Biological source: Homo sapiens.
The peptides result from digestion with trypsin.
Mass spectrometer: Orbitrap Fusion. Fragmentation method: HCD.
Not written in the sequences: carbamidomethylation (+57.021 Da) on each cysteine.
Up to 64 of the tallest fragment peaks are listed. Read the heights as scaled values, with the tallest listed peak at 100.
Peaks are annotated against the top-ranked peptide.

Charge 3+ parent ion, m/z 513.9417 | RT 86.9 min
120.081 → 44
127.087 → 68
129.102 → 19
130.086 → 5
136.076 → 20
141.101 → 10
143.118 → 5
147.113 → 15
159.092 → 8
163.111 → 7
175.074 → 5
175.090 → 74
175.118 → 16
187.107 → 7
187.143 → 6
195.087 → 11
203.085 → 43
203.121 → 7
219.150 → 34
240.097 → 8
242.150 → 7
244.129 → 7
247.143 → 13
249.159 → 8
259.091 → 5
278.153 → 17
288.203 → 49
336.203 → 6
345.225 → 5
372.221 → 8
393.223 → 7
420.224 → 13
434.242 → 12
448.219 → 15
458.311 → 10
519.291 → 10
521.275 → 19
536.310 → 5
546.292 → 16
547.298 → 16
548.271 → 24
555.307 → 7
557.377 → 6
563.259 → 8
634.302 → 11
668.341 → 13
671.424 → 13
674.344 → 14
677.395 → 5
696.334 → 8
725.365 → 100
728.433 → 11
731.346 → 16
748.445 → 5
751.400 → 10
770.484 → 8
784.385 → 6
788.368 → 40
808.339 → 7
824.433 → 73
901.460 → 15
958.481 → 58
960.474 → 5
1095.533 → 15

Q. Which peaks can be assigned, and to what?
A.
y9 958.481
y2 288.203
imm F 120.081
y7 788.368
a2 219.150
y10²⁺ 548.271
y1 175.118
y6 731.346
y10 1095.533
y8 901.460
b13-H2O²⁺ 674.344
b2 247.143
y5 634.302
y4 563.259
int. VVHG 393.223
int. VVH 336.203

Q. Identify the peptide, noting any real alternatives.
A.
  VFVVHGIGPACDLR	firm, 99%

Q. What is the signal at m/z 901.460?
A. The peak at m/z 901.460 is y8: the last 8 residues (IGPACDLR), charge 1+.